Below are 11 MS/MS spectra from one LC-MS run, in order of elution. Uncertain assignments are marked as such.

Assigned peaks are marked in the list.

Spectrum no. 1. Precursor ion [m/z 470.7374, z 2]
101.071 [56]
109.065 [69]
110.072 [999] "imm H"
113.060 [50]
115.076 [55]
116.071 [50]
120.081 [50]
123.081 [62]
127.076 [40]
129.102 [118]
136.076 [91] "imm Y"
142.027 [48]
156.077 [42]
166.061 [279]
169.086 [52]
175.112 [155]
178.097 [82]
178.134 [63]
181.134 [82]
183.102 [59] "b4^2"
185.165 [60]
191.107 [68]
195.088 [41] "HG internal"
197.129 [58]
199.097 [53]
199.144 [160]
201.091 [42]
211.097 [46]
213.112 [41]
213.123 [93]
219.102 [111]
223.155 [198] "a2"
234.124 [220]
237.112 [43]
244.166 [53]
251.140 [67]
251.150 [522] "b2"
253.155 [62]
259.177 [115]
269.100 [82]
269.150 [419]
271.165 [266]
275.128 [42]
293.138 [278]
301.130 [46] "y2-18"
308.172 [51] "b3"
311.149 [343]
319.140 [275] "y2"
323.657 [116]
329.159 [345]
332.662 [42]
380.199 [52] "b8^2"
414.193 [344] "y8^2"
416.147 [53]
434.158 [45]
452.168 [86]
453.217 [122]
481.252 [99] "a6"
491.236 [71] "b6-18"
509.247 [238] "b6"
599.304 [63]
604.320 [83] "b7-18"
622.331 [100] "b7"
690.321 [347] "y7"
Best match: LHGGGSLHY
Est. probability: 0.98
Modified residues: none; Backbone bonds with an ion: 7 of 8; From protein: Neurofilament heavy polypeptide (Nefh, P19246); Species: Mus musculus; Observed mass: 939.460 Da; Order not shown by the fragments: G5-S6

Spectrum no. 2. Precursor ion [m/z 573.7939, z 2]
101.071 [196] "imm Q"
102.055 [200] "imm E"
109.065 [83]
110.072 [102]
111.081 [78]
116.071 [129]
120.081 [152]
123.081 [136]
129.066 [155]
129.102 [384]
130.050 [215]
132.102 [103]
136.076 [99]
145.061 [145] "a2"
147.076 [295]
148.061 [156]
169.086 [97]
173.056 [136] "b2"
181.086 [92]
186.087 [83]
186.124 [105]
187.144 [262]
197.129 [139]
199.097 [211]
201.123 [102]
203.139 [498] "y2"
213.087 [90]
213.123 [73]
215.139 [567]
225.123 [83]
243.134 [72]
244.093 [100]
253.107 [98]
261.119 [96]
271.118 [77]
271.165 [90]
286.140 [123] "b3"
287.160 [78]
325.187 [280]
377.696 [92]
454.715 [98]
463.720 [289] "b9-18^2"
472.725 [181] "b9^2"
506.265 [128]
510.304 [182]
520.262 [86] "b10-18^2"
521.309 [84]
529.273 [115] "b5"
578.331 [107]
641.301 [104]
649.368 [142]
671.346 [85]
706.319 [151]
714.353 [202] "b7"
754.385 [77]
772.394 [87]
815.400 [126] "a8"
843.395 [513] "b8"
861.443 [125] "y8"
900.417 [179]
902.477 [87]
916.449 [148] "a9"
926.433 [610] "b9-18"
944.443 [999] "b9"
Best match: GDLSRGQETLA
Est. probability: 0.95
Modified residues: none; Backbone bonds with an ion: 6 of 10; From protein: Pro-thyrotropin-releasing hormone (Trh, Q62361); Species: Mus musculus; Observed mass: 1145.573 Da; Order not shown by the fragments: G1-D2, S4-R5, G6-Q7, L10-A11

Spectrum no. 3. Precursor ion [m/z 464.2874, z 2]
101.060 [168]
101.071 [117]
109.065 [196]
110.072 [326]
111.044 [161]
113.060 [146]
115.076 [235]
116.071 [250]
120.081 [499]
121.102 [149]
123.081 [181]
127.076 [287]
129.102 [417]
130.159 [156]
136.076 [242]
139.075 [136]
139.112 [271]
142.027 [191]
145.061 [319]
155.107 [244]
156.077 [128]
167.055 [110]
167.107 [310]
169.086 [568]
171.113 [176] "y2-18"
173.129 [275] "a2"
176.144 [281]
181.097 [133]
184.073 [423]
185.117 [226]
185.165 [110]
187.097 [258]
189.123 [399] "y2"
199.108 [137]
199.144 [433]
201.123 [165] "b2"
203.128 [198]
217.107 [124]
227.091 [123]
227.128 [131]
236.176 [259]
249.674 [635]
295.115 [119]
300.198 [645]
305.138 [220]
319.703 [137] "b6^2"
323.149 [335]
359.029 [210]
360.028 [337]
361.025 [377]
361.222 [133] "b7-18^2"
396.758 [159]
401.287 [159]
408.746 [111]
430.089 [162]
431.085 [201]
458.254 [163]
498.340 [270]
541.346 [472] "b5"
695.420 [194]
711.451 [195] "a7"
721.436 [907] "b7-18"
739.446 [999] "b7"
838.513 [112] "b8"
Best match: ISRLAPTVA
Est. probability: 0.95
Modified residues: none; Backbone bonds with an ion: 5 of 8; From protein: Transmembrane protein 33 (Tmem33, Q9CR67); Species: Mus musculus; Observed mass: 926.560 Da; Order not shown by the fragments: I1-S2, R3-A5

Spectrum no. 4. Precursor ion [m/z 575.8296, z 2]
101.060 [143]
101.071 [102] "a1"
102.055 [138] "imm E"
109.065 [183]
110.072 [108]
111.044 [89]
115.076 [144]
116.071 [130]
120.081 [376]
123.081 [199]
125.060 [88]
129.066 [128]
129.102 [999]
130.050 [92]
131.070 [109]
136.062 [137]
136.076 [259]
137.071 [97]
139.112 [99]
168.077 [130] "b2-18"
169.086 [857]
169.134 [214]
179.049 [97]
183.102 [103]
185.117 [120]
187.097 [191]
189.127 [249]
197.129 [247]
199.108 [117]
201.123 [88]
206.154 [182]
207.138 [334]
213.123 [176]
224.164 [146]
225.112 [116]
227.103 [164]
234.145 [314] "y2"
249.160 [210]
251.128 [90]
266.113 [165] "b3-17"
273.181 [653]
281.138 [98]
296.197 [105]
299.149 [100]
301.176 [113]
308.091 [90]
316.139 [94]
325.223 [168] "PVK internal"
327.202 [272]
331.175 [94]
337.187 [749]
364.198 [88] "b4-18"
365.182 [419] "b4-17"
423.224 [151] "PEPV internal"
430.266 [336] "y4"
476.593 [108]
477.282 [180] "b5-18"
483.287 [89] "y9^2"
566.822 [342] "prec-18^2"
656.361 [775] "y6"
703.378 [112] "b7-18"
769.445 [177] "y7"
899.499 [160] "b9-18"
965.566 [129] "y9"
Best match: QGPVIPEPVKS
Est. probability: 0.98
Modified residues: none; Backbone bonds with an ion: 5 of 10; From protein: Microtubule-associated protein 6 (Map6, Q7TSJ2); Species: Mus musculus; Observed mass: 1149.645 Da; Order not shown by the fragments: Q1-G2, P3-V4, P6-E7, P8-V9, K10-S11

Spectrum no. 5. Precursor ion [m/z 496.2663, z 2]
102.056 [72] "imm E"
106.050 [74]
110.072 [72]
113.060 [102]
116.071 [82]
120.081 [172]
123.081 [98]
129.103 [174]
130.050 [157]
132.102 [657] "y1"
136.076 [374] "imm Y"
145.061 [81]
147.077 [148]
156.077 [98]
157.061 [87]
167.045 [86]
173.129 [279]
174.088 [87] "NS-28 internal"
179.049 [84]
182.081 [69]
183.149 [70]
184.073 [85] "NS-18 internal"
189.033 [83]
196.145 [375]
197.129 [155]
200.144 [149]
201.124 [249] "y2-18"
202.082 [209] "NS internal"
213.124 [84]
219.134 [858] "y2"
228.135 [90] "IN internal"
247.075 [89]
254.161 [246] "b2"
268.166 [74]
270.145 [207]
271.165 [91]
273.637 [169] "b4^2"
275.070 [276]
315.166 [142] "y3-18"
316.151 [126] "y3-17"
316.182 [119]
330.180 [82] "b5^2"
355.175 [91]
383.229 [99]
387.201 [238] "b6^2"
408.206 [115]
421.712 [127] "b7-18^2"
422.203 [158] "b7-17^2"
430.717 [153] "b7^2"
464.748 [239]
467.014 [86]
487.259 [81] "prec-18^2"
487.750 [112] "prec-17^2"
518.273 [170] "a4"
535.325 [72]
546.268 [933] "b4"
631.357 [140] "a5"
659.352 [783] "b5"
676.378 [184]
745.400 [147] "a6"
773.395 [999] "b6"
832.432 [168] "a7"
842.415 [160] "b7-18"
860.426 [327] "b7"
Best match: PRYEINSL
Est. probability: 0.75
Observed mass: 990.518 Da

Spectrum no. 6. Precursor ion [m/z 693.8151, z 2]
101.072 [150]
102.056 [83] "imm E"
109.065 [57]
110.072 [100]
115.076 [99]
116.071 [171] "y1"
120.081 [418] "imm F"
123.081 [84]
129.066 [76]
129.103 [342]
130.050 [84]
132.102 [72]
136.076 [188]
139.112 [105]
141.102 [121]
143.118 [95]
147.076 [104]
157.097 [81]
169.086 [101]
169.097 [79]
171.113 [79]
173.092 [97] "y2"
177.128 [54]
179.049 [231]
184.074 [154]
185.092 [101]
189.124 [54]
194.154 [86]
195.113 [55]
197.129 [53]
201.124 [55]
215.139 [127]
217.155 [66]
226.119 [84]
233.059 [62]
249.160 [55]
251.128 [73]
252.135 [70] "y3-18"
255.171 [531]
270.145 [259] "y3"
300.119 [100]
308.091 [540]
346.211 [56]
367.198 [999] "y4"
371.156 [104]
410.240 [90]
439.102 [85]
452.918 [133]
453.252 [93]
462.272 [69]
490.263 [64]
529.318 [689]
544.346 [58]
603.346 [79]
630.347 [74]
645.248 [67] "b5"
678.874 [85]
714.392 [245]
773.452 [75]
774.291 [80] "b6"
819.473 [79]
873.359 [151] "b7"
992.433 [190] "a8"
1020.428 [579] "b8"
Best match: DREEDEVFPPGP
Est. probability: 0.99
Modified residues: none; Backbone bonds with an ion: 7 of 11; From protein: Neurosecretory protein VGF (Vgf, Q0VGU4); Species: Mus musculus; Observed mass: 1385.616 Da; Order not shown by the fragments: D1-D5

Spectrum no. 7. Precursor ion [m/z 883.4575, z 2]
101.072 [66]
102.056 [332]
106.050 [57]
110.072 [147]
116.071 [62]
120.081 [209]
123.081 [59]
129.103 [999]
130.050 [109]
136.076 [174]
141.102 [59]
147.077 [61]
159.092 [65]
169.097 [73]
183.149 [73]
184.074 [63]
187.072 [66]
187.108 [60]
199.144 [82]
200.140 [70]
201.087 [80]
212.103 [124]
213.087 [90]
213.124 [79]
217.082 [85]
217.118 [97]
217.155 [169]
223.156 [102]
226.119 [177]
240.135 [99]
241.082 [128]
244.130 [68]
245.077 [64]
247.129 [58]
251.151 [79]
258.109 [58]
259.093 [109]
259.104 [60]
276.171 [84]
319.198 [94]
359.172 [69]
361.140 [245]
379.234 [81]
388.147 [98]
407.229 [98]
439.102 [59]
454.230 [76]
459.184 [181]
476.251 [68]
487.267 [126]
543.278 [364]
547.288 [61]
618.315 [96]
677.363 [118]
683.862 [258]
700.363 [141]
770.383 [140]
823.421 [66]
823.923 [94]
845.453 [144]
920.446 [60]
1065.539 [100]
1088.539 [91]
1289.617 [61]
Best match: no peptide assigned
Observed mass: 1764.900 Da

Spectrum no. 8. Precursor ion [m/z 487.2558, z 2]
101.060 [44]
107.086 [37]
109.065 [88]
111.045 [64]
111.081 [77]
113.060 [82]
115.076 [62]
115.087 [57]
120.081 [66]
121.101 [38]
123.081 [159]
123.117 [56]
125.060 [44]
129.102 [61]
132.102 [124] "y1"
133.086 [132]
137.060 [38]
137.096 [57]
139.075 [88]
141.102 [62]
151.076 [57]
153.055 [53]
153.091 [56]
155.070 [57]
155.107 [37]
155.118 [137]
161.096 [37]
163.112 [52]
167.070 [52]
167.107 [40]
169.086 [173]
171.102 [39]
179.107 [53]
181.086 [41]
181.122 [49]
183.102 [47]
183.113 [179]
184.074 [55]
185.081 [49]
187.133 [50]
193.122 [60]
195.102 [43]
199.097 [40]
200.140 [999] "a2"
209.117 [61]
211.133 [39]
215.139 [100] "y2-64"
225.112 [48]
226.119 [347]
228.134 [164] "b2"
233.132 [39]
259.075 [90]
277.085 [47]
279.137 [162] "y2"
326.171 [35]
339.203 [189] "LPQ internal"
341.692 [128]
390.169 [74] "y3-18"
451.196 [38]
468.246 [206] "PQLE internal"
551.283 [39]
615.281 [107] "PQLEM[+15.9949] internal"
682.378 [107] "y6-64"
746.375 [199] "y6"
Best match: NLPQLEM[+15.9949]L
Est. probability: 0.35
Observed mass: 972.497 Da

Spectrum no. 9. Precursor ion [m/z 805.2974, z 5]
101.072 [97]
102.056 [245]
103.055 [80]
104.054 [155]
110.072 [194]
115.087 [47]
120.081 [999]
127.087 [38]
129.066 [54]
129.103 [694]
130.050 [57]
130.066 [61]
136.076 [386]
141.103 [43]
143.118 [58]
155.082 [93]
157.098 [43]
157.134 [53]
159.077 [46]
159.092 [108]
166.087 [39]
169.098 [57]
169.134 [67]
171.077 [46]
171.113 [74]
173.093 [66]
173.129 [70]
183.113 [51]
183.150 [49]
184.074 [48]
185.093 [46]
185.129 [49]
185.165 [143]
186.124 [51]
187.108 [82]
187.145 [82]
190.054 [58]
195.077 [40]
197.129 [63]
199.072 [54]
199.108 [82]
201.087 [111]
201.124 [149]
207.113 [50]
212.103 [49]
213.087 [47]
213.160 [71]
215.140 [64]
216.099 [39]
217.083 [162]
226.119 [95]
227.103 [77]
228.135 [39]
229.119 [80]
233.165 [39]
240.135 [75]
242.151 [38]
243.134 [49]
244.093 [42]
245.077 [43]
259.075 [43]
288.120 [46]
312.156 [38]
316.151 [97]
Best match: no peptide assigned
Observed mass: 4021.451 Da

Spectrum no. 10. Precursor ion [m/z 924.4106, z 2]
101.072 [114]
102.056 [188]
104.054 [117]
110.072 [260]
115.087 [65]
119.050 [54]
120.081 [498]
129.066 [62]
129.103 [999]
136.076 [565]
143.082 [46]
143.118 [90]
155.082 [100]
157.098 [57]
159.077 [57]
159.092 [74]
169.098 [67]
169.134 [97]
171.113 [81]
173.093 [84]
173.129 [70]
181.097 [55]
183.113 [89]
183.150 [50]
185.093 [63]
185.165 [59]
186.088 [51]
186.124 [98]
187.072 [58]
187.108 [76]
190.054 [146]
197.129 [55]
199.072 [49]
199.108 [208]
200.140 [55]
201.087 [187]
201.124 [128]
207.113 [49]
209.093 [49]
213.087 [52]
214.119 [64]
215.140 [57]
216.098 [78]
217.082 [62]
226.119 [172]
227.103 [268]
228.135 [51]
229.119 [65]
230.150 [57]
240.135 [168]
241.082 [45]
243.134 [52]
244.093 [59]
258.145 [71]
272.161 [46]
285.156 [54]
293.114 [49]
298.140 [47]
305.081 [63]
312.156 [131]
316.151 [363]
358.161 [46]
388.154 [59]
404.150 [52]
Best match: none found
Observed mass: 1846.807 Da

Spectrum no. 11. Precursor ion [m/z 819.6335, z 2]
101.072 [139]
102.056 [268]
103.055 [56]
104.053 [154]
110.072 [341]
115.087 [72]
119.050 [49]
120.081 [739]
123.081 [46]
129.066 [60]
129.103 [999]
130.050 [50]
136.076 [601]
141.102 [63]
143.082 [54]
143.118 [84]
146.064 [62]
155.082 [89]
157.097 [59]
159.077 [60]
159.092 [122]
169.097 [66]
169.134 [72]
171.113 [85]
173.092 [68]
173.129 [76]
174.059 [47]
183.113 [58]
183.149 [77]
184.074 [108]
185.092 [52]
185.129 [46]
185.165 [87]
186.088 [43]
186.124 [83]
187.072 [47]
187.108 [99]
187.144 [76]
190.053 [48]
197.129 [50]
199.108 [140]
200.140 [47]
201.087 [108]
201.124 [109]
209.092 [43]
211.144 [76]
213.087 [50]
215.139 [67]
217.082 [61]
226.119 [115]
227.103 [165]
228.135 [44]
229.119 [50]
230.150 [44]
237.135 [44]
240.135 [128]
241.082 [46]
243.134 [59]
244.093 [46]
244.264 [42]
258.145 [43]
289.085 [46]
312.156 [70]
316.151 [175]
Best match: unidentified
Observed mass: 1637.252 Da

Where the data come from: Derived from Mus musculus. Experimental condition: material: brain; strain: C57BL/KS; genotype: Lepr db/+; health: lean control; time: age 15 weeks. Undigested sample; no protease applied. Ion dissociation was performed by HCD.